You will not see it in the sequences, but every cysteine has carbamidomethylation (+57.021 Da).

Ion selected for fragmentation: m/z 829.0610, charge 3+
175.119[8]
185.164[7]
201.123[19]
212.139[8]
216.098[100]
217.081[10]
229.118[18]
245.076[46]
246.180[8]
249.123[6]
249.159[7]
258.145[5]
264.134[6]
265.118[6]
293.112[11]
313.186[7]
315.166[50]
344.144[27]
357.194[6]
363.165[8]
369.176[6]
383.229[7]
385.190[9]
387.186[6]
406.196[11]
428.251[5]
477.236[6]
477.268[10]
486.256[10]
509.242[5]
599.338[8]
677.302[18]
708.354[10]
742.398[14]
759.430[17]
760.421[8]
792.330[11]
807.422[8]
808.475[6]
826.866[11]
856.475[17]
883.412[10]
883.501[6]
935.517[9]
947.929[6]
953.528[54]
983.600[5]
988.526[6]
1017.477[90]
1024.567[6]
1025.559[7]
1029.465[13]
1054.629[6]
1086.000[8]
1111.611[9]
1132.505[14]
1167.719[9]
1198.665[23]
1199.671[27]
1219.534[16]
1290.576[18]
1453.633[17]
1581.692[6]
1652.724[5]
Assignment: TNVLYELAQYASDPKDQENMR
Match probability: 99%
Theoretical neutral mass: 2484.1591 Da
Mass error: +0.8 ppm
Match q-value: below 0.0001
Order taken from the database: T1-N2, P14-K15, Q17-M20
Fragment annotation: y1 175.119 | y5 677.302 | y6 792.330 | y8 1017.477 | y8^2 509.242 | y9 1132.505 | y10 1219.534 | y11 1290.576 | y12 1453.633 | y13 1581.692 | y14 1652.724 | y14^2 826.866 | y15^2 883.412 | y16^2 947.929 | y17^2 1029.465 | y18^2 1086.000 | b2 216.098 | b3 315.166 | b4 428.251 | int. YE-CO 265.118 | int. YE 293.112 | int. LAQ 313.186 | int. AQY 363.165 | int. LYE 406.196 | int. YELA 477.236

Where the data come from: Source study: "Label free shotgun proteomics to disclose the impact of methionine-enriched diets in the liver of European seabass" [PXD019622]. The material is from Dicentrarchus labrax. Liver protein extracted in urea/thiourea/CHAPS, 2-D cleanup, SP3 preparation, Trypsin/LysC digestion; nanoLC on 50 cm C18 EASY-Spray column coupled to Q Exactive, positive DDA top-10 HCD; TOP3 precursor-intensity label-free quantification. The sample: material: liver; time: 85 days of feeding. Peptides were produced with trypsin as the protease. The instrument in this experiment was Q Exactive.